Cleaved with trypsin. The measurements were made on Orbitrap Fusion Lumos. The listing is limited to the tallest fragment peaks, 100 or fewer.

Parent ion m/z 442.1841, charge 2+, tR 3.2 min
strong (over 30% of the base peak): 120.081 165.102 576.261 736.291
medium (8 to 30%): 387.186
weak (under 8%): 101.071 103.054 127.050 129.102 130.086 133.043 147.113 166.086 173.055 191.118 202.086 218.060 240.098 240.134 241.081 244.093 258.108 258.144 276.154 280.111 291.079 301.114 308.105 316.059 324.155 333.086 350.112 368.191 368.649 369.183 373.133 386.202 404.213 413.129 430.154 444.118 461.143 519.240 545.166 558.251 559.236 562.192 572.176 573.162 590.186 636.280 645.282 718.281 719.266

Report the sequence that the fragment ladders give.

A precursor at m/z 442.1841 with charge 2+ means a neutral mass of 882.354 Da.

From a start of water plus a proton (19.018), the y ions read from the C-terminal end:
y1 147.113: +128.095 = K
y2 276.154: +129.041 = E
y3 404.213: +128.059 = Q
y4 519.240: +115.027 = D
y5 576.261: +57.021 = G
y6 736.291: +160.030 = C(+57.02)
Delta (MH+ - last y): 147.07 = F

Answer: the peptide is FC(+57.02)GDQEK, with calculated mass 882.354 Da.

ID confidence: 0.99
Assignments: imm(Q) at 101.071, imm(F) at 120.081, y1-H2O+ at 129.102, y1-NH3+ at 130.086, imm(C(cam)) at 133.043, y1+ at 147.113, internal-GD at 173.055, internal-C(+57.02)G at 218.060, internal-QE-H2O at 240.098, internal-DQ at 244.093, internal-QE at 258.108, y2-H2O+ at 258.144, y2+ at 276.154, a2+ at 280.111, internal-GDQ at 301.114, b2+ at 308.105, internal-C(+57.02)GD at 333.086, y6++ at 368.649, internal-DQE at 373.133, y3-H2O+ at 386.202, y3-NH3+ at 387.186, y3+ at 404.213, internal-GDQE at 430.154, internal-C(+57.02)GDQ at 461.143, y4+ at 519.240, y5-H2O+ at 558.251, y5-NH3+ at 559.236, y5+ at 576.261, y6-H2O+ at 718.281, y6-NH3+ at 719.266, y6+ at 736.291